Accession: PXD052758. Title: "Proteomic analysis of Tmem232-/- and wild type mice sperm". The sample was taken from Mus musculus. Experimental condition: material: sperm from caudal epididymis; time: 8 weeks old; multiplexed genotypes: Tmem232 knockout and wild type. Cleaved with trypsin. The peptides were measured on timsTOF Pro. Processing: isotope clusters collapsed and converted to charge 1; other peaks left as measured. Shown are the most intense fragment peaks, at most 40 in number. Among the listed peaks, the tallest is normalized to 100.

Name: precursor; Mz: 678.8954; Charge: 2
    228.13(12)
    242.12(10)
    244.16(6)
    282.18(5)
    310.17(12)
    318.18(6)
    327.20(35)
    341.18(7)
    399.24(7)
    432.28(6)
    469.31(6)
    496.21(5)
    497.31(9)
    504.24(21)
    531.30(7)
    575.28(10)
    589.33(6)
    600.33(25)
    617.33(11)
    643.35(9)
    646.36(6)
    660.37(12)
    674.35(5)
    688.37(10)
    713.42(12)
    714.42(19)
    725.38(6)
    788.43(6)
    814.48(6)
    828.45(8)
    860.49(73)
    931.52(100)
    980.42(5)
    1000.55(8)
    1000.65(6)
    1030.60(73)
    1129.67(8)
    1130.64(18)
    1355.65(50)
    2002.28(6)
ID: LNVVAFLNELPK, probability 99%
PTMs: none; Mass error: -3.7 ppm; Matched intensity: 56%; Cleavages seen: 7 of 11; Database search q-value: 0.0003; Organism: Mus musculus; Order not shown by the fragments: L1-N2, N8-E9, L10-K12
Peak assignments: 318.18 -> int VAF, 327.20 -> b(3)+, 497.31 -> b(5)+, 504.24 -> int FLNE, 600.33 -> y(5)+, 713.42 -> y(6)+, 860.49 -> y(7)+, 931.52 -> y(8)+, 1000.55 -> b(9)+, 1030.60 -> y(9)+, 1129.67 -> y(10)+